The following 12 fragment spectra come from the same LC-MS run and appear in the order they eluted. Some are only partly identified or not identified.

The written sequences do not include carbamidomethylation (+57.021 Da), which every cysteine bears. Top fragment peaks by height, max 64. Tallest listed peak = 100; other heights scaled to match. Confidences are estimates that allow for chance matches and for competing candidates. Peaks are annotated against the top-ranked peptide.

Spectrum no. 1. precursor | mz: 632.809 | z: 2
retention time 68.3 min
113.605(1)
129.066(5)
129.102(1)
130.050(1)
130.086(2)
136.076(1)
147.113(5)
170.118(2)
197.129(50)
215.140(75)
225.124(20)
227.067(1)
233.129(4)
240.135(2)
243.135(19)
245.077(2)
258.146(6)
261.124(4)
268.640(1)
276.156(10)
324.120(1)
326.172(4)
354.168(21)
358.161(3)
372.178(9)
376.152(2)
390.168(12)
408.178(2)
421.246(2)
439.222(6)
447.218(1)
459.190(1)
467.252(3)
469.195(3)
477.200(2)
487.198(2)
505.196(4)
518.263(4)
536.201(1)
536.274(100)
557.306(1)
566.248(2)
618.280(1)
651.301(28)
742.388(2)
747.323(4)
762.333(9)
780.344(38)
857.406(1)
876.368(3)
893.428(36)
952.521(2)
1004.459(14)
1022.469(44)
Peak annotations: none
Sequence: none found

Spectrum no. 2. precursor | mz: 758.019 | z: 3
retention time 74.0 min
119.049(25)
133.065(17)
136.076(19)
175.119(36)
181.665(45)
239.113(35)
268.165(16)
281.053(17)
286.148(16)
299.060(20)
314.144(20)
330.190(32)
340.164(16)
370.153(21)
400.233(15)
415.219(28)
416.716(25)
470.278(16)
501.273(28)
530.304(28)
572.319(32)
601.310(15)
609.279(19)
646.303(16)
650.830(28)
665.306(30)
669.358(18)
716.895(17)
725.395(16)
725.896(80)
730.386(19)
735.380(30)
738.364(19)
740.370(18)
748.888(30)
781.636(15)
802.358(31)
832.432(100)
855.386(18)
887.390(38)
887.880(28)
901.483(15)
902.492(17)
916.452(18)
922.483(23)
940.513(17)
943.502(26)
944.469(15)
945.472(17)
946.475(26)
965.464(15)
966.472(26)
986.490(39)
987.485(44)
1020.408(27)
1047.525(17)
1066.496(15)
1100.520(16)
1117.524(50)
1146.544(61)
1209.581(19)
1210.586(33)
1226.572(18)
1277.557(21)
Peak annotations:
- 175.119: y1
- 400.233: y4
- 501.273: y5
- 572.319: y6
- 735.380: y7
- 832.432: y8
- 416.716: y8^2
- 946.475: y9
- 1047.525: y10
- 1117.524: y11-17
- 887.390: b9-64
- 1020.408: b10-18
- 136.076: immonium Y
Sequence: DPSVM[+15.9949]NSFGSVSTNPYATGPAR picked at isotope +1 (90%)
Elemental formula: C96H147N27O35S
Calculated monoisotopic mass: 2270.0274 Da
From protein: Uncharacterized protein Rv3778c (Rv3778c, P9WQ67)
Position in protein: 232-253

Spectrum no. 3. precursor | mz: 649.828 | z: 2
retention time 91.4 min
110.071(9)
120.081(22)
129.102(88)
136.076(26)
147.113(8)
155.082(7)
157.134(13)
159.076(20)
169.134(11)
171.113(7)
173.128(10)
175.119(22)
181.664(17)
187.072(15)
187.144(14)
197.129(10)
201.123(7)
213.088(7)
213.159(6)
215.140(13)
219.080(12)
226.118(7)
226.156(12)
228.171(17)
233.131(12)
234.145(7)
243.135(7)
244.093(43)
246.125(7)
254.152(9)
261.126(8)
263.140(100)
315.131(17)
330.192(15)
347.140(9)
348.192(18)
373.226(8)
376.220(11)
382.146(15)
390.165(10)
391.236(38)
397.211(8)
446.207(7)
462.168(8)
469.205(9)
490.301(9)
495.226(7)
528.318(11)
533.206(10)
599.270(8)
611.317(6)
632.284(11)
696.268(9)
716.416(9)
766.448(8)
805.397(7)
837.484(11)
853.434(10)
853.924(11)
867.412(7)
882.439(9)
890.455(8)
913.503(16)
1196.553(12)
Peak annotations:
- 263.140: y2
- 391.236: y3
- 490.301: y4
- 766.448: y6
- 837.484: y7
- 187.072: b2
- 244.093: b3
- 315.131: b4
- 462.168: b5
- 533.206: b6
- 696.268: b7
- 373.226: y3-18
- 469.205: b6-64
- 159.076: a2
- 347.140: int AGAM[+15.9949]
- 348.192: int AYL
- 382.146: int M[+15.9949]AY
- 495.226: int M[+15.9949]AYL
- 120.081: immonium F
- 136.076: immonium Y
Sequence: DAGAM[+15.9949]AYLVKPF (99%)
Elemental formula: C60H91N13O17S
Calculated monoisotopic mass: 1297.6377 Da
From protein: Transcriptional regulatory protein PdtaR (pdtaR, P9WGM3)
Position in protein: 105-116

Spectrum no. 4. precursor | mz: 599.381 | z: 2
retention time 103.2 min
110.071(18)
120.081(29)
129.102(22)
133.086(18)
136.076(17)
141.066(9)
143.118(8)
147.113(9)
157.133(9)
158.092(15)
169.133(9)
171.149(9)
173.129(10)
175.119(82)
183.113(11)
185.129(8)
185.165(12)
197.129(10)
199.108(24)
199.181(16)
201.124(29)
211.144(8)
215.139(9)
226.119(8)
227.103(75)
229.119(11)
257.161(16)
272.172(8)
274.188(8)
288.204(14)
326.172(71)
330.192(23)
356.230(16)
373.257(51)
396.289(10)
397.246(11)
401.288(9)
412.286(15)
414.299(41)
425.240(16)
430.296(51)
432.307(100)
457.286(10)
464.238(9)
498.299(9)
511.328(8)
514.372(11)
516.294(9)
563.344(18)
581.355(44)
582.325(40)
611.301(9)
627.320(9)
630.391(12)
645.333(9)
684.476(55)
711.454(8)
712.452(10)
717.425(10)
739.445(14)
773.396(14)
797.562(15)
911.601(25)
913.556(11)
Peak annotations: none
Sequence: unknown

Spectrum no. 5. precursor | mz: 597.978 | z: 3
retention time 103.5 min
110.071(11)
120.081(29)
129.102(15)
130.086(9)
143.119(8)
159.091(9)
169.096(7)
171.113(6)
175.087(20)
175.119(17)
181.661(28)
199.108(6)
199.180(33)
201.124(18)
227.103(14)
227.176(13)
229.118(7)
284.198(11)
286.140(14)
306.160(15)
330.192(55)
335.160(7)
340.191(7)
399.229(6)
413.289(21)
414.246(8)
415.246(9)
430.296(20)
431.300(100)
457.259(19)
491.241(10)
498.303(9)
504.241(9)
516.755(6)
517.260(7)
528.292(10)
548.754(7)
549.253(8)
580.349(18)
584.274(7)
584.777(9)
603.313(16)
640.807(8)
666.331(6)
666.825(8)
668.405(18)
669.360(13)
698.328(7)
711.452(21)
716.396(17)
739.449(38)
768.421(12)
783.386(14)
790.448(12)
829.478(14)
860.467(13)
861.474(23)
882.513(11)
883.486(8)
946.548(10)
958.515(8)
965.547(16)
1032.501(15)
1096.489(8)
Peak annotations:
- 175.119: y1
- 491.241: y9^2
- 1096.489: y10
- 548.754: y10^2
- 584.274: y11^2
- 640.807: y12^2
- 698.328: y13^2
- 783.386: y15^2
- 227.176: b2
- 284.198: b3
- 1032.501: y10-64
- 516.755: y10-64^2
- 666.331: y13-64^2
- 199.180: a2
- 110.071: immonium H
- 517.260: y10-64^2 M+1
- 549.253: y10^2 M+1
- 584.777: y11^2 M+1
Sequence: LLGLDLAN[+0.9840]GGHLTHGM[+15.9949]R (90%)
Elemental formula: C76H126N24O24S
Calculated monoisotopic mass: 1790.9098 Da
From protein: Serine hydroxymethyltransferase 1 (glyA1, P9WGI9)
Position in protein: 125-141

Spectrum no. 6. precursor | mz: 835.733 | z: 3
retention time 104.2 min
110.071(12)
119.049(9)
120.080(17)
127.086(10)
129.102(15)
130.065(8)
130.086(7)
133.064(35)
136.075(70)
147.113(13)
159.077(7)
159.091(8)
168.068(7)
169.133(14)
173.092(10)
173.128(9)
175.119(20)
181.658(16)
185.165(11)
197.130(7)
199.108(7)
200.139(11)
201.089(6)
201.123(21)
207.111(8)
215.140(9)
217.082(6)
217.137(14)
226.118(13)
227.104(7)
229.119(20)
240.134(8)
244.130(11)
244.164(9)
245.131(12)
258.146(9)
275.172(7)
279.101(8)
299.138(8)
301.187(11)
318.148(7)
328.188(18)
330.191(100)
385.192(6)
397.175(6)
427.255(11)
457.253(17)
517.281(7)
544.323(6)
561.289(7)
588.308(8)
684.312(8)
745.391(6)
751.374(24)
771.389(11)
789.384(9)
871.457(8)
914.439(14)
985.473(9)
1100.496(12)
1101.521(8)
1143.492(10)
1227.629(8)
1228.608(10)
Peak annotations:
- 147.113: y1
- 275.172: y2
- 588.308: y5
- 751.374: y6
- 914.439: y7
- 985.473: y8
- 1100.496: y9
- 245.131: b2
- 129.102: y1-18
- 130.086: y1-17
- 258.146: y2-17
- 217.137: a2
- 136.075: immonium Y
Sequence: IMIGTYALSAGYYDAYYNQAQK picked at isotope +1 (90%)
Elemental formula: C115H166N26O35S
Calculated monoisotopic mass: 2503.1730 Da
From protein: Glutamyl-tRNA(Gln) amidotransferase subunit A (gatA, P9WQA1)
Position in protein: 368-389

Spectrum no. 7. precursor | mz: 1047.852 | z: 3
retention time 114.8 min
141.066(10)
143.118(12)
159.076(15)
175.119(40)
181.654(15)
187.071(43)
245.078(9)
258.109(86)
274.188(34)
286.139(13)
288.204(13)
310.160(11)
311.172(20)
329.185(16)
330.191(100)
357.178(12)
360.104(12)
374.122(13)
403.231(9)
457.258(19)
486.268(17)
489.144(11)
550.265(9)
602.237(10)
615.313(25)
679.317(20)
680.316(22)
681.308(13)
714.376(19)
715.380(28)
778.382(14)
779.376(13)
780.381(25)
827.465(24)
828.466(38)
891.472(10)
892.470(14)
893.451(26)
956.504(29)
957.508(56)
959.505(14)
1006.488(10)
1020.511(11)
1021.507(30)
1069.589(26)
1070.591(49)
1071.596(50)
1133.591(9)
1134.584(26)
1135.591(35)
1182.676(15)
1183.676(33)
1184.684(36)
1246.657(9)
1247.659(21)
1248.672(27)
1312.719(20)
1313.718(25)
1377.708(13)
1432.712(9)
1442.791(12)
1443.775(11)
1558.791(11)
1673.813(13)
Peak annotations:
- 175.119: y1
- 288.204: y2
- 403.231: y3
- 1006.488: y8
- 1432.712: y13
- 615.313: y10-18^2
Sequence: AMDASPM[+15.9949]PVVGAINGPAIGAGLQLAMQCDLR picked at isotope +1 (25%); AM[+15.9949]DASPMPVVGAINGPAIGAGLQLAMQCDLR picked at isotope +1 (15%); SVAAADRNSGTAITNDIGHLRTASGQTDVSR (15%)

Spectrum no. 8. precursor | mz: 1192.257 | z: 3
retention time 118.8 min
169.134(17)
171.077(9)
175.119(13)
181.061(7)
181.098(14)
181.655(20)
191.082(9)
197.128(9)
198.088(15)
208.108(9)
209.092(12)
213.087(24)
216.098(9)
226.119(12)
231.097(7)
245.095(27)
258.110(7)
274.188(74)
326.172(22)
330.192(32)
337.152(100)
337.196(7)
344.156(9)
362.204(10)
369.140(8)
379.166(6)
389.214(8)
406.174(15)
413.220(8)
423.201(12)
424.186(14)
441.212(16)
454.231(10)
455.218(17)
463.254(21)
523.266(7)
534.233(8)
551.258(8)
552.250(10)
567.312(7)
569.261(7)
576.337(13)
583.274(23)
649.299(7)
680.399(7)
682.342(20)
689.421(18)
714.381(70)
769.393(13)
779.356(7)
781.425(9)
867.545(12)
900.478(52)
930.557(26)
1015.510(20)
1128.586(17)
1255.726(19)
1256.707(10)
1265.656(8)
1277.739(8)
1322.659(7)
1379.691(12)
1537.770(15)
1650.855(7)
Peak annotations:
- 175.119: y1
- 274.188: y2
- 389.214: y3
- 714.381: y6
- 900.478: y8
- 1015.510: y9
- 1128.586: y10
- 1265.656: y11
- 1322.659: y12
- 1379.691: y13
- 1537.770: y15
- 769.393: y15^2
- 1650.855: y16
- 226.119: b2
- 441.212: b4
- 569.261: b5
- 208.108: b2-18
- 209.092: b2-17
- 337.152: b3-17
- 423.201: b4-18
- 424.186: b4-17
- 551.258: b5-18
- 552.250: b5-17
- 649.299: b6-17
- 779.356: b7-18
- 169.134: int PV-28
- 197.128: int PV
- 198.088: int QS-18
- 216.098: int QS
- 258.110: int EQ
- 326.172: int PVE
- 344.156: int QSQ
- 455.218: int PVEE
- 583.274: int PVEEQ
- 682.342: int PVEEQV
Sequence: QPQSQPMPVEEQVVSIFLGTGGHLDSVPVEDVR (90%)
Elemental formula: C156H248N42O52S
Calculated monoisotopic mass: 3573.7773 Da
From protein: ATP synthase subunit alpha (atpA, P9WPU7)
Position in protein: 433-465

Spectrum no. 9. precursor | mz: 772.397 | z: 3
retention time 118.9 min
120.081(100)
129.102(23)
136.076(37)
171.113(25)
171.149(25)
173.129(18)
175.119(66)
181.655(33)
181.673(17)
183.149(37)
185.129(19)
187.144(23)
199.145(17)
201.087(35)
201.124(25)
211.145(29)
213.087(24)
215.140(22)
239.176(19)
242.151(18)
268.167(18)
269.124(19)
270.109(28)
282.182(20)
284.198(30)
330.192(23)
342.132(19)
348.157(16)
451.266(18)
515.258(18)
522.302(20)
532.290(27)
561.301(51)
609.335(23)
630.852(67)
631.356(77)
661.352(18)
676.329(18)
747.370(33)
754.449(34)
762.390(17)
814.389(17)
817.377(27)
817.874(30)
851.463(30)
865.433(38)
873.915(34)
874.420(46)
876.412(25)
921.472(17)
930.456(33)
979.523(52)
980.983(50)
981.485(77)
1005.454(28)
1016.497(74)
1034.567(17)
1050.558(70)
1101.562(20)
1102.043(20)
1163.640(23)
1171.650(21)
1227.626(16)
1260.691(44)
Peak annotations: none
Sequence: none found

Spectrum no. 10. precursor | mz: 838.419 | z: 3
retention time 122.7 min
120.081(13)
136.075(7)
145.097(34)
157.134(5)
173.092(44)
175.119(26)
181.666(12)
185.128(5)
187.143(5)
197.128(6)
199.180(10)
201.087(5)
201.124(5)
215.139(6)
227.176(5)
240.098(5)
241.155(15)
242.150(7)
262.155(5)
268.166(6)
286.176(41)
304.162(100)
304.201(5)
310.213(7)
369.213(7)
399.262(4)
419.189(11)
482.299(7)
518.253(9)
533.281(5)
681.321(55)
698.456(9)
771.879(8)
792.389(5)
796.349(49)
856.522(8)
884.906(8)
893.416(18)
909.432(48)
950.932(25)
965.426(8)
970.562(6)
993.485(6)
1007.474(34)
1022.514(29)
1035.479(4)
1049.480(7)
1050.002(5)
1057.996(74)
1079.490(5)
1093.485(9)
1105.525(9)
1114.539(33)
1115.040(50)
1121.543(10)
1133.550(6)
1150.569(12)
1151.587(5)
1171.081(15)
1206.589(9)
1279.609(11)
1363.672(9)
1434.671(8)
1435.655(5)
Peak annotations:
- 175.119: y1
- 304.162: y2
- 419.189: y3
- 518.253: y4
- 681.321: y5
- 796.349: y6
- 909.432: y7
- 1022.514: y8
- 1150.569: y9
- 1279.609: y10
- 893.416: y14^2
- 950.932: y15^2
- 1007.474: y16^2
- 1057.996: y17^2
- 1114.539: y18^2
- 1171.081: y19^2
- 1206.589: y20^2
- 173.092: b2
- 286.176: b3
- 399.262: b4
- 993.485: b9
- 1121.543: b10
- 1363.672: b12
- 1133.550: y9-17
- 884.906: y14-17^2
- 1049.480: y17-17^2
- 1105.525: y18-18^2
- 268.166: b3-18
- 482.299: b5-18
- 145.097: a2
- 157.134: int AL-28
- 185.128: int AL
- 187.143: int LT-28
- 197.128: int LT-18
- 199.180: int LL-28
- 215.139: int LT
- 227.176: int LL
- 242.150: int QL
- 136.075: immonium Y
- 1115.040: y18^2 M+1
Sequence: TALLTIDQDQLEQLLDYVDER plus a sodium ion in place of a proton (+21.982 Da), site not determined (90%)
From protein: Uncharacterized protein Rv2271 (Rv2271, P9WLF7)
Position in protein: 26-46

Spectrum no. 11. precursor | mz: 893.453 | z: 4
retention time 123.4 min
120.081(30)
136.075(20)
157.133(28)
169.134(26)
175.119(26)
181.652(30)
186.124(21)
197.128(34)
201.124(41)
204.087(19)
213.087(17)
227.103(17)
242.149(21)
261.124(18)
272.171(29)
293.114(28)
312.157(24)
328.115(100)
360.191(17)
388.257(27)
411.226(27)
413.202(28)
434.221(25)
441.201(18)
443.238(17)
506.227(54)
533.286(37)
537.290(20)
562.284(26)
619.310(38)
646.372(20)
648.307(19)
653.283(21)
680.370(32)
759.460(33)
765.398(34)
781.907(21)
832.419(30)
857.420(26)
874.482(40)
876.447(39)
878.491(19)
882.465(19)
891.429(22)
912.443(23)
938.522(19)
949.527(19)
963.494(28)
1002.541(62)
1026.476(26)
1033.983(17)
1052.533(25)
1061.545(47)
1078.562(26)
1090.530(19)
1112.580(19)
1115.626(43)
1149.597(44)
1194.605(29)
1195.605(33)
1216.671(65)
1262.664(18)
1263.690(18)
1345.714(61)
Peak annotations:
- 175.119: y1
- 272.171: y2
- 537.290: y4
- 765.398: y6
- 878.491: y7
- 949.527: y8
- 1078.562: y9
- 360.191: y9^3
- 1149.597: y10
- 1262.664: y11
- 781.907: y14^2
- 963.494: y17^2
- 1061.545: y19^2
- 242.149: b3
- 832.419: b8
- 1052.533: y19-18^2
- 1195.605: y22-17^2
- 912.443: b9-17
- 157.133: a2
- 120.081: immonium F
- 136.075: immonium Y
Sequence: AIGTVFQDPM[+15.9949]SALTPVYTVGDQIAEAIEVHQPR picked at isotope +1 (90%)
Elemental formula: C158H249N41O51S
Calculated monoisotopic mass: 3568.7872 Da
From protein: Oligopeptide transport ATP-binding protein OppD (oppD, P9WQJ5)
Position in protein: 90-122

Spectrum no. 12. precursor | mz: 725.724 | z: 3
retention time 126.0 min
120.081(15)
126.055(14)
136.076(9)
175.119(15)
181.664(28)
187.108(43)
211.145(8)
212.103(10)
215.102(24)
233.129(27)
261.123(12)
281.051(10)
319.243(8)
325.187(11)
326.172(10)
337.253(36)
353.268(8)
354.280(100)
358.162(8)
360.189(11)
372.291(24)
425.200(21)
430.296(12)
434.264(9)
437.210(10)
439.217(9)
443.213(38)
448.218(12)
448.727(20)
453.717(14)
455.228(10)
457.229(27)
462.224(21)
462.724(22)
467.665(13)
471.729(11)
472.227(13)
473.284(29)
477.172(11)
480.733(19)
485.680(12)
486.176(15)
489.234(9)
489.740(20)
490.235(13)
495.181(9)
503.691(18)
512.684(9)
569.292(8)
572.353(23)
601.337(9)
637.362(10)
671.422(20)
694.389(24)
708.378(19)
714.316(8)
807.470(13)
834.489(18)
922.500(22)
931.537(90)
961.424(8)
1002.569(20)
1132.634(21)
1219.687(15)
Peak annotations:
- 175.119: y1
- 473.284: y5
- 572.353: y6
- 671.422: y7
- 834.489: y8
- 931.537: y9
- 1002.569: y10
- 215.102: b2
- 443.213: b4
- 425.200: b4-18
- 187.108: a2
- 358.162: int LDE
- 360.189: int PYV
- 457.229: int VLDE
- 136.076: immonium Y
Sequence: DVLDELCLTIAPYVVGGLAR picked at isotope +1 (90%)
Elemental formula: C97H160N24O30S
Calculated monoisotopic mass: 2173.1453 Da

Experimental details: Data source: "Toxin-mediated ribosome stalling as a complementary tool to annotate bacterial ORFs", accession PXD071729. organism=Mycobacterium tuberculosis H37Rv. The digestion used trypsin. Data were collected on Orbitrap Eclipse.